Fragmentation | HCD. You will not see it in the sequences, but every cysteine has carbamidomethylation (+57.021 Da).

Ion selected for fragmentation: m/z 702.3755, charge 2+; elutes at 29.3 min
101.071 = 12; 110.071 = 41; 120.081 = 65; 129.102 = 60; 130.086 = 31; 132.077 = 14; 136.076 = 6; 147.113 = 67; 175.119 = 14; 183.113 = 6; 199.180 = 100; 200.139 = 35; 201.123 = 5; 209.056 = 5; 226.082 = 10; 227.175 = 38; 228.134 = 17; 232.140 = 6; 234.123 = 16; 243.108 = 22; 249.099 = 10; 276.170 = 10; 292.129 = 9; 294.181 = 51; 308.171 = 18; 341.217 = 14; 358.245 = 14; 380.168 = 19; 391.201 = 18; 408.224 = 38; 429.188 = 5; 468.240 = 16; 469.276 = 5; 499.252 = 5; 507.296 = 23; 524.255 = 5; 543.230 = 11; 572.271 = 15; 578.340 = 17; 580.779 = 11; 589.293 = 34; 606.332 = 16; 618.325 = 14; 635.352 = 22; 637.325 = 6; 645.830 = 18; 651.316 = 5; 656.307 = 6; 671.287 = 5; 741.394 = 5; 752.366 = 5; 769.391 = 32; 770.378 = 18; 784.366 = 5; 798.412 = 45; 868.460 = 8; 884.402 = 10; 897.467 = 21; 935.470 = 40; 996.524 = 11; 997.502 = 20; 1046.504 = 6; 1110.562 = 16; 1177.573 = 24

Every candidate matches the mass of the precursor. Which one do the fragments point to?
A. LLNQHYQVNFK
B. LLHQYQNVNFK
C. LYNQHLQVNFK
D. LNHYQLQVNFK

A, which is LLNQHYQVNFK.

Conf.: 0.99
Assigned peaks: 199.180 = a2; 147.113 = y1; 120.081 = imm. F; 129.102 = y1-H2O; 294.181 = y2; 798.412 = y6; 110.071 = imm. H; 935.470 = y7; 408.224 = y3; 227.175 = b2; 200.139 = internal-LN-CO; 589.293 = y9²⁺; 769.391 = b6; 130.086 = y1-NH3; 1177.573 = y9; 507.296 = y4; 635.352 = y5; 243.108 = internal-NQ; 897.467 = b7; 380.168 = internal-NQH; 645.830 = y10²⁺; 391.201 = y3-NH3; 228.134 = internal-LN; 578.340 = a5; 606.332 = b5; 1110.562 = b9; 468.240 = y7²⁺; 341.217 = b3; 618.325 = y5-NH3; 101.071 = imm. Q; 543.230 = internal-NQHY; 996.524 = b8; 580.779 = y9-NH3²⁺; 276.170 = y2-H2O; 292.129 = internal-YQ; 136.076 = imm. Y; 637.325 = y10-NH3²⁺; 1046.504 = y8-NH3; 429.188 = internal-QHY; 469.276 = b4; 752.366 = b6-NH3